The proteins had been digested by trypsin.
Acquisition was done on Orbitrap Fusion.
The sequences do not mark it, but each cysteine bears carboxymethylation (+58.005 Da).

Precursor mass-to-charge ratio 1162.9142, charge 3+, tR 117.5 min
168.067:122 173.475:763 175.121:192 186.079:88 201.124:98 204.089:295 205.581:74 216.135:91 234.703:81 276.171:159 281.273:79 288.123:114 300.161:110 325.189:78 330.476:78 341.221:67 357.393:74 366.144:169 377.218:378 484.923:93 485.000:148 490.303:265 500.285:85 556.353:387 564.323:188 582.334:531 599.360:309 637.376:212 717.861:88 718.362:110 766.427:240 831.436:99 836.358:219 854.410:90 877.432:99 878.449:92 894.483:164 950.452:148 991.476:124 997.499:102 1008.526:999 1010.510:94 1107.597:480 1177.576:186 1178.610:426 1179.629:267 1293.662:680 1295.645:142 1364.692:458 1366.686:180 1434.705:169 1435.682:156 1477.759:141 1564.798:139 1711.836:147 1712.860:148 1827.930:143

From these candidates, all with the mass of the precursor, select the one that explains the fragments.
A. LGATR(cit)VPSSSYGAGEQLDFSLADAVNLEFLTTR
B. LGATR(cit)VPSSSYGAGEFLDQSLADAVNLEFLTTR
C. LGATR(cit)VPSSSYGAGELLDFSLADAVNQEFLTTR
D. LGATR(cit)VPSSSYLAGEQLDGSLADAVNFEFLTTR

Answer: C
A count of matched b and y ions gives 10 for A, 10 for B, 17 for C and 7 for D.

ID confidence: 90%
Assigned peaks: y(8) = 1008.526; y(11) = 1293.662; b(6)-17 = 582.334; y(9) = 1107.597; y(12) = 1364.692; y(10) = 1178.610; y(3) = 377.218; b(6) = 599.360; y(4) = 490.303; y(6) = 766.427; y(5) = 637.376; y(1) = 175.121; b(12) = 1177.576; b(15) = 1434.705; y(7) = 894.483; y(2) = 276.171; y(27)-18^2 = 1435.682; y(13) = 1477.759; y(14) = 1564.798; y(8)-17 = 991.476; int(GEL) = 300.161; b(15)^2 isotope = 718.362; y(7)-17 = 877.432; int(SL) = 201.124; b(15)^2 = 717.861; b(5) = 500.285; b(4)-18 = 325.189